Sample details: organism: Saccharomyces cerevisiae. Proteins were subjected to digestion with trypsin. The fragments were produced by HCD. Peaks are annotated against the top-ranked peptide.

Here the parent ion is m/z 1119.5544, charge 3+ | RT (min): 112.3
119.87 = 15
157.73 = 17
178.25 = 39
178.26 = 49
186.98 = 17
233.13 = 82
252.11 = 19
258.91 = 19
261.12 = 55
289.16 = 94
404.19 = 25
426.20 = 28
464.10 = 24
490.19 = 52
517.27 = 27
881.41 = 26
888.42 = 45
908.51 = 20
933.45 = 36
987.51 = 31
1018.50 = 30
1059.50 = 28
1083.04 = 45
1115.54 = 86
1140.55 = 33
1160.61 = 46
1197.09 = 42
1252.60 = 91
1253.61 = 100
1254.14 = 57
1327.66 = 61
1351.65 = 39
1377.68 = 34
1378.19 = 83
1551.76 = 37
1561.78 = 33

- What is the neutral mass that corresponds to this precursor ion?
  3355.641 Da, which is the difference m/z − 1.00728 multiplied by 3.

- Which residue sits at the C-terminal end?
  That is arginine (R).

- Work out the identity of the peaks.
  289.16 is y2; 404.19 is y3; 517.27 is y4; 888.42 is y7; 1115.54 is y9; 1252.60 is y10; 1351.65 is y11; 1551.76 is y13; 933.45 is y16++; 1018.50 is y18++; 1083.04 is y19++; 1140.55 is y20++; 1197.09 is y21++; 1253.61 is y22++; 1377.68 is y24++; 261.12 is b2; 490.19 is b4; 233.13 is a2; 252.11 is int(HN); 1378.19 is y24++ 13C

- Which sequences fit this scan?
  #1 M[Oxidation]LNDLTFLLDEGLSNLAEVHNIQNELDNR (prob. 99%)

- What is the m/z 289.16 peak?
  That peak, m/z 289.16, is y2: the last 2 residues (NR), charge 1+.

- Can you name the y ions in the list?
  y2, y3, y4, y7, y9, y10, y11, y13, y16, y18, y19, y20, y21, y22 and y24.

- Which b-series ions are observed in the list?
  b2 and b4.